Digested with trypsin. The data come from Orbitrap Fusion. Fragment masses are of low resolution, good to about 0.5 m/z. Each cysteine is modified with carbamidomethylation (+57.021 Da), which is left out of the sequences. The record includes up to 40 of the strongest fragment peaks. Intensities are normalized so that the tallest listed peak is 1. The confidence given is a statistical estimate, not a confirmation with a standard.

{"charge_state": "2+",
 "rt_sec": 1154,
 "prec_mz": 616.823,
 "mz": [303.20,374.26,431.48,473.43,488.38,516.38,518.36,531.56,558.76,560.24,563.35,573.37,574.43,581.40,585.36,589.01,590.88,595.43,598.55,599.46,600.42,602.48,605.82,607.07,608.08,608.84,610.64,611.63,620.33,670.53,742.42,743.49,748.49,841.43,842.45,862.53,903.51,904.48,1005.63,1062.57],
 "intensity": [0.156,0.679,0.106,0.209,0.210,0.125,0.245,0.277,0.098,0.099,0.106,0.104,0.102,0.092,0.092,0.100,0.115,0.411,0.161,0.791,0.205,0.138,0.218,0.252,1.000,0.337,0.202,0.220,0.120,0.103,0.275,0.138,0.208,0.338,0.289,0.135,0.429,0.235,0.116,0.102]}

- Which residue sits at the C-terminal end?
  Arginine (R)

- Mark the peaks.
  303.20 -> y2 +QR, 374.26 -> y3 +A, 473.43 -> y4 +V, 620.33 -> y5 +F, 748.49 -> y6 +Q, 862.53 -> y7 +N, 488.38 -> y8++ +I, 595.43 -> b5-H2O, 742.42 -> b6-H2O, 841.43 -> b7-H2O, 585.36 -> a5, 608.08 -> precursor-H2O++, 743.49 -> b6-H2O 13C

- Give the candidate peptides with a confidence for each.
  EQINQFVAQR (very strong, 99%)